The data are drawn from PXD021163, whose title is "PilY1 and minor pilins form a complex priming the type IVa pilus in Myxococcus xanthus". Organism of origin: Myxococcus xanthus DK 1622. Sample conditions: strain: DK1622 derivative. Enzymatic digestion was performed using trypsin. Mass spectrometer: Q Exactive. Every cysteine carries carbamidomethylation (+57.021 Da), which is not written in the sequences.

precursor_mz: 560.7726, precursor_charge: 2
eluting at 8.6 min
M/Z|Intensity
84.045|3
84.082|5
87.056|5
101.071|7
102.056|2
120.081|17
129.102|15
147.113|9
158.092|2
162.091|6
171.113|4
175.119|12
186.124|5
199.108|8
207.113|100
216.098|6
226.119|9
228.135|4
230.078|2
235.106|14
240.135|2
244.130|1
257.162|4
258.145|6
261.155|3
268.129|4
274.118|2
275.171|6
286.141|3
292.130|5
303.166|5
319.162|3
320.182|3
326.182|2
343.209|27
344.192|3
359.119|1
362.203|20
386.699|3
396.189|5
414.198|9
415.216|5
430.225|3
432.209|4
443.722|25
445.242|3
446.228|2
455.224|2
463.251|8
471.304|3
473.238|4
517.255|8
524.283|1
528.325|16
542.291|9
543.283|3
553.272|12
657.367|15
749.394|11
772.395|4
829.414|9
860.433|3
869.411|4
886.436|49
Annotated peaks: 175.119 is y1 +R, 343.209 is y3 +PA, 471.304 is y4 +K, 528.325 is y5 +G, 657.367 is y6 +E, 772.395 is y7 +D, 386.699 is y7++, 829.414 is y8 +G, 415.216 is y8++, 886.436 is y9 +G, 443.722 is y9++, 517.255 is y10++ +F, 235.106 is b2 +SF, 292.130 is b3 +G, 158.092 is y1-NH3, 326.182 is y3-NH3, 320.182 is y6-H2O++, 869.411 is y9-NH3, 274.118 is b3-H2O, 207.113 is a2, 186.124 is int. GK, 230.078 is int. GGD, 359.119 is int. GGDE, 84.045 is imm(E-H2O), 84.082 is imm(K-NH3), 102.056 is imm(E), 120.081 is imm(F)
Plausible peptides:
  SFGGDEGKPAR (0.99)
Molecular formula: C47H73N15O17; Matched intensity: 62%; Bond coverage: 9 of 10; Precursor neutral mass: 1119.531 Da
Probable co-eluting peptide: GSVQPVPHGDK [z=2] - 147.113 is y1, 244.130 is b3, 319.162 is y3, 553.272 is y5, 749.394 is y7